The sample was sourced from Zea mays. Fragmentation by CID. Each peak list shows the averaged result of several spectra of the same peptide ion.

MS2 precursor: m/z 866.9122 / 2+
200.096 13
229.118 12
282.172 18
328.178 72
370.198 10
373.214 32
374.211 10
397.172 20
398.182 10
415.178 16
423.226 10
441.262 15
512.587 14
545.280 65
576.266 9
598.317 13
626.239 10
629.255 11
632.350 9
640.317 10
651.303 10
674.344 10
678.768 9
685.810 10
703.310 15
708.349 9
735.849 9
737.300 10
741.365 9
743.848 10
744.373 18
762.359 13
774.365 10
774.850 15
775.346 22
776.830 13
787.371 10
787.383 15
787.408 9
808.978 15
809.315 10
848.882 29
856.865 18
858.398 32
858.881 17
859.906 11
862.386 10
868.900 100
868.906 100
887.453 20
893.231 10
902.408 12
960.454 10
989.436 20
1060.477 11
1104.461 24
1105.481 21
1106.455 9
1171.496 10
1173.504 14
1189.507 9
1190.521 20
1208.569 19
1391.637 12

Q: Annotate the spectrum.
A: y(4) = 545.280; y(6) = 787.383; y(7) = 902.408; y(8) = 989.436; y(9) = 1104.461; y(12)²⁺ = 703.310; b(2) = 229.118; b(3) = 328.178; b(4) = 441.262; b(7) = 744.373; b(10) = 1060.477; y(13)-H2O²⁺ = 743.848; b(11)-NH3 = 1171.496; precursor-NH3²⁺ = 858.398; y(9) M+1 = 1105.481

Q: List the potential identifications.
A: EVVLSTDSDNQPC(cam)IR
Match probability: 99%